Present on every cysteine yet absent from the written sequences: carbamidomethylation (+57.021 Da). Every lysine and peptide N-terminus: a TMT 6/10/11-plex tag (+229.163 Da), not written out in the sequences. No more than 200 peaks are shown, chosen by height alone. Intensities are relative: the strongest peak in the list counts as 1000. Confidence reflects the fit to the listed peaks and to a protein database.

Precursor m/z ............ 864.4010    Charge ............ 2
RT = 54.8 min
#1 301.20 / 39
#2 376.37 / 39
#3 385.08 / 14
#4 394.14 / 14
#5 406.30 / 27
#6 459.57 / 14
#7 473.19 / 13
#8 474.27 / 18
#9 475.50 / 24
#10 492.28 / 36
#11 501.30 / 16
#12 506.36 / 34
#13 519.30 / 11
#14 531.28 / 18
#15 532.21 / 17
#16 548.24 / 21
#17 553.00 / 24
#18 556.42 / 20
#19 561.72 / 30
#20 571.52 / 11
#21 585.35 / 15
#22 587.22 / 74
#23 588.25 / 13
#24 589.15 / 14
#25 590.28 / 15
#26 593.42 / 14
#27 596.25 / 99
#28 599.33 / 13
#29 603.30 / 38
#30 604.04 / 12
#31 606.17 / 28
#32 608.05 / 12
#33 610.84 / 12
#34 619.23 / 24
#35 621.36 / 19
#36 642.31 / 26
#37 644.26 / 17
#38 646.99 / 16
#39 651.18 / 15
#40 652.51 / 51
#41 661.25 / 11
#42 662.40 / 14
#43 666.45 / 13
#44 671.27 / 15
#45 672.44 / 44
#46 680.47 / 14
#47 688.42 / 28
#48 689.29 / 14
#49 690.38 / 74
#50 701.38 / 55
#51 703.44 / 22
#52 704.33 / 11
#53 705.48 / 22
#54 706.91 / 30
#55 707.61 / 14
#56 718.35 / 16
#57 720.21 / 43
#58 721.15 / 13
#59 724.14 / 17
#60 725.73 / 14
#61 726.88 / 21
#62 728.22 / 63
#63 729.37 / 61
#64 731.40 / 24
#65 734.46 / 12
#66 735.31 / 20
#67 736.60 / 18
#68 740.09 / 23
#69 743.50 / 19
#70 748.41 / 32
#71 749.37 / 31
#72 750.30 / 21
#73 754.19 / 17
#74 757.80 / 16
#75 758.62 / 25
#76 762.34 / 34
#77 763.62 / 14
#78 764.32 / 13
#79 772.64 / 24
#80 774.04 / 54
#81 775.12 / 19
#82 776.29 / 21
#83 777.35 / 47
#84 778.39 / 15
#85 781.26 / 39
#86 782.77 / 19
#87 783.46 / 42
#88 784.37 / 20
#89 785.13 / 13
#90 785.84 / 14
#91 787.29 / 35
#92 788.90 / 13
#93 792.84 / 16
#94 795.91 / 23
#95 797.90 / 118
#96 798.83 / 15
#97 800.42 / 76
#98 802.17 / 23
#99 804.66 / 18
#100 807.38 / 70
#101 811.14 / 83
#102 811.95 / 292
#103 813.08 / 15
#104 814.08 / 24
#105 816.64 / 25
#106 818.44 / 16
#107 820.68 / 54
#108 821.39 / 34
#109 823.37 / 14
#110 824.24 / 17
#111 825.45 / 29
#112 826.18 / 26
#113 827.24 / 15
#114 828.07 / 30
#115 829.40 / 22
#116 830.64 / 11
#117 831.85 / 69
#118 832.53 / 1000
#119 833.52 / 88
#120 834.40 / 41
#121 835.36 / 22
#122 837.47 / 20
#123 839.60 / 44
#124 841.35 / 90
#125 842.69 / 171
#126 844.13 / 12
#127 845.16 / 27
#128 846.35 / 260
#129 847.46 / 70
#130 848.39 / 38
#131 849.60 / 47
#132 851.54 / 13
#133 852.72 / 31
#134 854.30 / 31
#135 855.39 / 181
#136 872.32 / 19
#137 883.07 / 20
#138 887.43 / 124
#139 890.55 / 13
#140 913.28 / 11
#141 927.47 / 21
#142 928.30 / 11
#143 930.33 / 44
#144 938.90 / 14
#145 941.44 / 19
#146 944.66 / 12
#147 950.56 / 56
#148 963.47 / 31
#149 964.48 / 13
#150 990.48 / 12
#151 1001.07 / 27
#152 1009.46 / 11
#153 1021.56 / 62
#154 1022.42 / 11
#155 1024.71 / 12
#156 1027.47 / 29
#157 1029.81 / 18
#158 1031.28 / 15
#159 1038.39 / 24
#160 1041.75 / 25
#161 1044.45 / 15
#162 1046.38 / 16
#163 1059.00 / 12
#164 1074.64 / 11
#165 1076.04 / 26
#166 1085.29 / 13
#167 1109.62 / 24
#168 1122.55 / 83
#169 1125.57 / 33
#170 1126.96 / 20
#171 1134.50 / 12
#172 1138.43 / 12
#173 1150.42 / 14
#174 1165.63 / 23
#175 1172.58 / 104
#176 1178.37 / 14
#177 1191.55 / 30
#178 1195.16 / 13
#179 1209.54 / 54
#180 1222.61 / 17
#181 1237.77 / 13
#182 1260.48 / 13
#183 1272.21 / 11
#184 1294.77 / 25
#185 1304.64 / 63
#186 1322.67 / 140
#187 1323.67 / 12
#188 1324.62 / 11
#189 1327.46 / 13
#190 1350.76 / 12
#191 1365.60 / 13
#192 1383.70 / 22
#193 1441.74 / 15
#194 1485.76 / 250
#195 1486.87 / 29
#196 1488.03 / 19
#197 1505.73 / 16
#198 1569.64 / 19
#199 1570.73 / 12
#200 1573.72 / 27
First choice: DEESPYATSLYHS, probability 0.99
Modified residues: only the fixed ones | Formula: C73[13C]4H111N16[15N]O28 | Monoisotopic mass: 1726.7889 Da | Mass error: -0.8 ppm | Explained intensity: 20% | Backbone bonds with an ion: 10 of 12 | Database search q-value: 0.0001 | Protein: LysM and putative peptidoglycan-binding domain-containing protein 2 (LYSMD2, Q8IV50) | Residues: 203-215 | Residues whose order the peaks leave open: P5-Y6
Peaks accounted for: 406.30 [y3]; 603.30 [b3]; 672.44 [b4-H2O]; 690.38 [b4]; 811.95 [b12++]; 855.39 [precursor-H2O++]; 950.56 [b6]; 1021.56 [b7]; 1022.42 [b7 isotope]; 1122.55 [b8]; 1125.57 [y10]; 1191.55 [b9-H2O]; 1209.54 [b9]; 1304.64 [b10-H2O]; 1322.67 [b10]; 1323.67 [b10 isotope]; 1383.70 [y12]; 1485.76 [b11]; 1486.87 [b11 isotope]

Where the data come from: The sample under study is from Homo sapiens. Experimental condition: fraction: 5. The proteins had been digested by trypsin. Instrument: Orbitrap Fusion Lumos; fragmentation: CID. Fragments were measured at unit resolution, so match them within 0.5 m/z.